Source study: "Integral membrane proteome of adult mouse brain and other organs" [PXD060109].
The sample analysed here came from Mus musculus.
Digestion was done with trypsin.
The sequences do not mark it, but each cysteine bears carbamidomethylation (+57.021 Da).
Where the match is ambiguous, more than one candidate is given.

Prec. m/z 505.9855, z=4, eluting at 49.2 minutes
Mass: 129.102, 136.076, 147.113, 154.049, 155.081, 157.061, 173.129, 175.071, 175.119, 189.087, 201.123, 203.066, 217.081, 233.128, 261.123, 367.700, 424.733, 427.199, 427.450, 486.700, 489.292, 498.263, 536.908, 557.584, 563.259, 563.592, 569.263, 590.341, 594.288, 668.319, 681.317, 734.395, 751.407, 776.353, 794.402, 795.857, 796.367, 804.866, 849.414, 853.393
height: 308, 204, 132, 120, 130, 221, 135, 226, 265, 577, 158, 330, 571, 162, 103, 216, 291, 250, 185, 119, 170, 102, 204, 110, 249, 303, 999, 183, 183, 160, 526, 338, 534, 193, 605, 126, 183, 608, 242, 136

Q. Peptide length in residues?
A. A total of 18 residues.

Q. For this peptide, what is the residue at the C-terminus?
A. R, arginine.

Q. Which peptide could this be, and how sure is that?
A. SDLPGSEKDNEDGSTWKR (firm, 99%)

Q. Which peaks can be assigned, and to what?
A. y1 at 175.119, y3 at 489.292, y4 at 590.341, y6 at 734.395, y6^2 at 367.700, y7 at 849.414, y11^2 at 668.319, y13^2 at 776.353, y14^2 at 804.866, y14^3 at 536.908, y15^2 at 853.393, y15^3 at 569.263, y15^4 at 427.199, b2 at 203.066, y14-H2O^2 at 795.857, a2 at 175.071, internal PG at 155.081, internal ST at 189.087, internal SE at 217.081, y15^4 isotope at 427.450